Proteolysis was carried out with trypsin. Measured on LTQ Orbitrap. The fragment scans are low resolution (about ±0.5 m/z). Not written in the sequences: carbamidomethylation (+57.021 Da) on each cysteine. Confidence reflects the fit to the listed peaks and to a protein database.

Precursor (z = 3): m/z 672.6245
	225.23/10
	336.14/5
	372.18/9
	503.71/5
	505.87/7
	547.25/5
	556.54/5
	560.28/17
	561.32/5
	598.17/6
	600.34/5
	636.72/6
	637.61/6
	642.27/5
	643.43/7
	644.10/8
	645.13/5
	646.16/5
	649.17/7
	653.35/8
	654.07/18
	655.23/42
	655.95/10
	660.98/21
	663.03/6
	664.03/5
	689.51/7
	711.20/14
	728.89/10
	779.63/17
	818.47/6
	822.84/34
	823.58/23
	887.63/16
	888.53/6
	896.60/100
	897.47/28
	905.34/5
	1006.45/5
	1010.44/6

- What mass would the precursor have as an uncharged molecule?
  2014.852 Da; that is (m/z − 1.00728) times 3.

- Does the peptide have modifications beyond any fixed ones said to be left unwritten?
  The answer is no.

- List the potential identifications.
  1. SHFSHDNGGATSEEPCRK [99%]

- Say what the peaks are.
  y16++ 896.60
b13-H2O++ 655.23
y15++ 822.84
y4 560.28
y14++ 779.63
y16-H2O++ 887.63
b6 711.20
b2 225.23
b14++ 728.89
b3 372.18
y12++ 653.35
b10++ 505.87
y5 689.51
y6 818.47
b10 1010.44
y8++ 503.71
b11-H2O++ 547.25
y7 905.34
y4 iso1 561.32
y8 1006.45
b11++ 556.54